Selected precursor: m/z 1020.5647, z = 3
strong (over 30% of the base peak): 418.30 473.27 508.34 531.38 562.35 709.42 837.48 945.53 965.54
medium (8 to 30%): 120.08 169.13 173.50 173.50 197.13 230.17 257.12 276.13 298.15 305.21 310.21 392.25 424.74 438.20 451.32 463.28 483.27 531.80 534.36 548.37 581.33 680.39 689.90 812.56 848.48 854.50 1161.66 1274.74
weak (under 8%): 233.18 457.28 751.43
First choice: [TMTpro]-SAVFQQPVIFLGADVTHPPAGDGK[TMTpro]
Probability correct: 0.99
Other possibilities: nothing close
Modified residues: a TMTpro tag on the N-terminus and a TMTpro tag on K24; Chemical formula: C128[13C]14H221N31[15N]4O39; Monoisotopic mass: 3058.6737 Da; Precursor error: -0.5 ppm; Intensity explained: 77%; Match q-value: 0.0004; Species: Rattus norvegicus; Observed mass: 3058.672 Da
Labelled peaks: y1 +K[TMTpro] 451.32, y2 +G 508.34, y4 +GD 680.39, y5 +A 751.43, y6 +P 848.48, y6^2 424.74, y7 +P 945.53, y7^2 473.27, b1 +[TMTpro]-S 392.25, b2 +A 463.28, b3 +V 562.35, b4 +F 709.42, b5 +Q 837.48, b6 +Q 965.54, b8 +PV 1161.66, b9 +I 1274.74, a3 534.36, internal-PV-CO 169.13, internal-PV 197.13, internal-QQ 257.12, internal-FQ 276.13, internal-PVI 310.21, internal-PPAGD 438.20, internal-PVIF 457.28, imm. F 120.08, cleaved tag 305.21

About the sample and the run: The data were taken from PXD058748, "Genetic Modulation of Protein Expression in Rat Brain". Taxonomy: Rattus norvegicus. Recorded for this sample: material: whole brain. Enzymatic digestion was performed using trypsin. Acquisition: HCD on Orbitrap Fusion.